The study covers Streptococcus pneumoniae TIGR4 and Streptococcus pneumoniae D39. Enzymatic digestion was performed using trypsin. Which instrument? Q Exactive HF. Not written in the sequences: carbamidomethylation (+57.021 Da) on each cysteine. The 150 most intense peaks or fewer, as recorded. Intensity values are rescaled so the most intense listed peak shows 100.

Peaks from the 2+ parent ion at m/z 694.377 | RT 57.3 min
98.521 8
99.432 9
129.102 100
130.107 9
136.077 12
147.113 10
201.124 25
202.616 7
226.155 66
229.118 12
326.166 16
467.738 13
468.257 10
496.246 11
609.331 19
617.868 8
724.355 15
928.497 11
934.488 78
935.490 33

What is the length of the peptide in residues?
12 amino acid residues.

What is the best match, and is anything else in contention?
1. VEPKPIDLGEYK [firm]

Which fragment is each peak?
y1-H2O = 129.10, y1-H2O M+1 = 130.11, imm Y = 136.08, y1 = 147.11, a2 = 201.12, internal PK = 226.16, b2 = 229.12, b3 = 326.17, y4 = 496.25, y5 = 609.33, y6 = 724.36, y8 = 934.49, y8 M+1 = 935.49

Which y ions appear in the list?
y1, y4, y5, y6 and y8.

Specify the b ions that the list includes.
b2 and b3.

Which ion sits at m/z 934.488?
It is y8 at m/z 934.488: the last 8 residues (PIDLGEYK), charge 1+.

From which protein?
FeS assembly protein SufB (sufB, A0A0H2ZM29, Streptococcus pneumoniae), residues 6 to 17.